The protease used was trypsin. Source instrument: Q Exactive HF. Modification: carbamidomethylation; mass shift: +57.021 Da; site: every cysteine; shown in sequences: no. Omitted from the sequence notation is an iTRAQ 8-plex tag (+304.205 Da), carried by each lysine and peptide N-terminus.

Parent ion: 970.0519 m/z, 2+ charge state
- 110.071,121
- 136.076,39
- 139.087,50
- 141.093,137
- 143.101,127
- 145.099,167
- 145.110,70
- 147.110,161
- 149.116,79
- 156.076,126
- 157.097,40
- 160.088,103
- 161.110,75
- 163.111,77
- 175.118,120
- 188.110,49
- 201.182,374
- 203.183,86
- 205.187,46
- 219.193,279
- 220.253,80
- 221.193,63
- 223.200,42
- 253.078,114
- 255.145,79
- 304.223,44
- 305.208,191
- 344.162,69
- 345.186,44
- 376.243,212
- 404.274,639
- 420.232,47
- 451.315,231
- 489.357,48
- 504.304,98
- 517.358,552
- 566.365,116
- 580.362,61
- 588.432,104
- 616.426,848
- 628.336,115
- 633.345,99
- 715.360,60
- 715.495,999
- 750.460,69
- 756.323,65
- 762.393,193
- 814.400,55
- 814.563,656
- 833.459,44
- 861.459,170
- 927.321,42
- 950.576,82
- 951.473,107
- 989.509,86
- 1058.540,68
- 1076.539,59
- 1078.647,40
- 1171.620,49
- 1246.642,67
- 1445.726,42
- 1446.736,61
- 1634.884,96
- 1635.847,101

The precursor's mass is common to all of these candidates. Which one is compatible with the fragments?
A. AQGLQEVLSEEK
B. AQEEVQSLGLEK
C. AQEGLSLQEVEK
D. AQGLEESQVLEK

Answer: B

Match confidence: firm, 99%
Peak labels: 451.315 y1; 580.362 y2; 750.460 y4; 950.576 y6; 1078.647 y7; 376.243 b1; 504.304 b2; 633.345 b3; 762.393 b4; 861.459 b5; 989.509 b6; 1076.539 b7; 1246.642 b9; 1058.540 b7-H2O; 1171.620 b8-H2O; 833.459 a5; 305.208 whole tag